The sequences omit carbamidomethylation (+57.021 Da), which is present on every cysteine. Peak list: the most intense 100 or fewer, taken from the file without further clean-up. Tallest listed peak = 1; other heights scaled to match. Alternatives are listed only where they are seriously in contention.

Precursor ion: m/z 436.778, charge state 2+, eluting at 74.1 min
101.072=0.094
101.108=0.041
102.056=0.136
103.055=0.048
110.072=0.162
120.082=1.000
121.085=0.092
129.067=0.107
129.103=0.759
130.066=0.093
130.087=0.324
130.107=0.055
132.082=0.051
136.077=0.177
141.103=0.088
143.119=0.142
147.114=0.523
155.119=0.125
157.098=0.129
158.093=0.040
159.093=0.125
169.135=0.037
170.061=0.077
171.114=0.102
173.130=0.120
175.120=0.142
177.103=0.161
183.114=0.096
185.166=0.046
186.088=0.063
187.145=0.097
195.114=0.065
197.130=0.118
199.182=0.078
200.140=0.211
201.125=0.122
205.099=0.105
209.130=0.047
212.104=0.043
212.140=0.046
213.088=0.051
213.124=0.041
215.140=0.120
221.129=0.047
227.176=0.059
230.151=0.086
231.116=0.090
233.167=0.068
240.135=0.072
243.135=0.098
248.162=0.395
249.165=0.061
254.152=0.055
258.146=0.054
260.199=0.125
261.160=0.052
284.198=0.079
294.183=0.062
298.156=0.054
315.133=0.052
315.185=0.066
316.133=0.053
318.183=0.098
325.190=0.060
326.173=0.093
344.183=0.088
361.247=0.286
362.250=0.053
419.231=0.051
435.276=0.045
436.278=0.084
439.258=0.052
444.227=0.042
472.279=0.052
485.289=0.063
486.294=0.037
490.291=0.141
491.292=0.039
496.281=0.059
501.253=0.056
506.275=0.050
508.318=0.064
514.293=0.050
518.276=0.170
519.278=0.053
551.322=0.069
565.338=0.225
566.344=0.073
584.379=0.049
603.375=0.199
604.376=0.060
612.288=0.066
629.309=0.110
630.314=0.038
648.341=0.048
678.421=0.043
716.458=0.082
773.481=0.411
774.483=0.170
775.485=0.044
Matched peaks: y1 147.114, y2 260.199, y3 361.247, y4 490.291, y5 603.375, y6 716.458, y7 773.481, b2 157.098, y1-NH3 130.087, y4-H2O 472.279, a2 129.103, internal GLL 284.198, internal LET-H2O 326.173, internal LET 344.183, immonium K 101.108, immonium E 102.056, a2 isotope 130.107, y3 isotope 362.250, y4 isotope 491.292, y5 isotope 604.376, y7 isotope 774.483, y7 2nd isotope 775.485
ID: VGLLETIK
Estimated confidence: high
Molecular formula: C40H73N9O12
Theoretical neutral mass: 871.5379 Da
Intensity explained: 34%
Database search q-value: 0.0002
From protein: Glycerol-3-phosphate dehydrogenase [NAD(+)] (GPD1, Q59XU9)
Neutral mass: 871.541 Da
Stretches of unproven order: none
Probable second peptide in the scan: KWEGQIGFITK/3 at m/z 436.25, with y2 248.162, b2 315.185, b3 444.227, y4 508.318, y5 565.338, b5 629.309, y6 678.421

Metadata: Material from Candida albicans was analysed. Sample conditions: material: isolated mitochondria; extract: FASP trypsin digest. Digested with trypsin. Setup: LTQ Orbitrap Elite, HCD.